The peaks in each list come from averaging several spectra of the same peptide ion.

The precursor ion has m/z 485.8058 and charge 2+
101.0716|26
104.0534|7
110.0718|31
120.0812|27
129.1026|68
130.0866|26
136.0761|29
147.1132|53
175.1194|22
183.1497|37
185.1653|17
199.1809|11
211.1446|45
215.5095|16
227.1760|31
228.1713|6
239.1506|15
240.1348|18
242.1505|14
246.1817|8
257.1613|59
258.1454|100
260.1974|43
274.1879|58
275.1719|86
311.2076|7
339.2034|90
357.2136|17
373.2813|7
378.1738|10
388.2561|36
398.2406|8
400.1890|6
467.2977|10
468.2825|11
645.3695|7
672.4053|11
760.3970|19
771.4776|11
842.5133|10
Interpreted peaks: 339.2034 b4-NH3, 129.1026 y1-H2O, 147.1132 y1, 130.0866 y1-NH3, 672.4053 y7, 771.4776 y8, 842.5133 y9, 311.2076 b7-H2O(2+)
Ranking: {"KAVGLLGNAK": "fairly confident, 90%"}
Modifications: none
Molecular formula: C43H79N13O12
Theoretical neutral mass: 969.5971 Da
Intensity explained: 25%
Source protein: D-2-hydroxyglutarate dehydrogenase (ydiJ, P77748)
Organism: Escherichia coli
Residues the ladder does not order: G4-A9

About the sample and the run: The specimen is from Escherichia coli. Fragmentation type: HCD.